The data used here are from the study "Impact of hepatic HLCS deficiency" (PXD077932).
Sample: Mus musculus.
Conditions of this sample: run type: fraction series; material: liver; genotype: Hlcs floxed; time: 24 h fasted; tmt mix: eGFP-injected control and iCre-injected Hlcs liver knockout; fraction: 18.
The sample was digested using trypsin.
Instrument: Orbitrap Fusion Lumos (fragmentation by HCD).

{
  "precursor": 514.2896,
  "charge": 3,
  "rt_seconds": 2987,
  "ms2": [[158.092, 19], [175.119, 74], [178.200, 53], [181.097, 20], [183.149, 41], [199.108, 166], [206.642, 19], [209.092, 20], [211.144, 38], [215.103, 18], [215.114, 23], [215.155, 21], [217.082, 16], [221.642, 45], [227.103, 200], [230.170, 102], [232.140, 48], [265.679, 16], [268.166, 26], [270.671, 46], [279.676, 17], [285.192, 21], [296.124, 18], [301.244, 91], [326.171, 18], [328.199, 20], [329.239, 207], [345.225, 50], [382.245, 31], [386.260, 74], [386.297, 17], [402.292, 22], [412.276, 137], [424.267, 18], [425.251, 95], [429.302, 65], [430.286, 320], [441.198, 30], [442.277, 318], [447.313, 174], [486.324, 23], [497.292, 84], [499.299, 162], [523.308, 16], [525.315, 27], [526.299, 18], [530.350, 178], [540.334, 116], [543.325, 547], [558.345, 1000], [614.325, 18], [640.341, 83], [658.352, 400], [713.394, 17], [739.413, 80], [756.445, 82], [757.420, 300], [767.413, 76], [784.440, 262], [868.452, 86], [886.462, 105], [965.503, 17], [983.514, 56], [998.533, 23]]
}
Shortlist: {"(+229.16)-VTQPEVDTPLGR": "firm"}
Mods: a TMT 6/10/11-plex tag on the N-terminus
Elemental formula: C64[13C]4H114N17[15N]O22
Monoisotopic mass: 1539.8460 Da
Intensity explained: 86%
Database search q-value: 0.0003
Organism: Mus musculus
Fragment annotation:
m/z 175.119: y1
m/z 232.140: y2
m/z 345.225: y3
m/z 442.277: y4
m/z 221.642: y4++
m/z 543.325: y5
m/z 658.352: y6
m/z 757.420: y7
m/z 886.462: y8
m/z 983.514: y9
m/z 329.239: b1
m/z 430.286: b2
m/z 558.345: b3
m/z 784.440: b5
m/z 998.533: b7
m/z 158.092: y1-NH3
m/z 215.114: y2-NH3
m/z 328.199: y3-NH3
m/z 424.267: y4-H2O
m/z 425.251: y4-NH3
m/z 525.315: y5-H2O
m/z 526.299: y5-NH3
m/z 640.341: y6-H2O
m/z 739.413: y7-H2O
m/z 868.452: y8-H2O
m/z 965.503: y9-H2O
m/z 412.276: b2-H2O
m/z 540.334: b3-H2O
m/z 767.413: b5-NH3
m/z 301.244: a1
m/z 402.292: a2
m/z 530.350: a3
m/z 756.445: a5
m/z 181.097: TP-H2O internal
m/z 183.149: PL-CO internal
m/z 199.108: TP internal
m/z 209.092: PE-H2O internal
m/z 211.144: PL internal
m/z 215.103: VD internal
m/z 217.082: DT internal
m/z 227.103: PE internal
m/z 268.166: PLG internal
m/z 326.171: PEV internal
m/z 441.198: PEVD internal
m/z 230.170: tag ion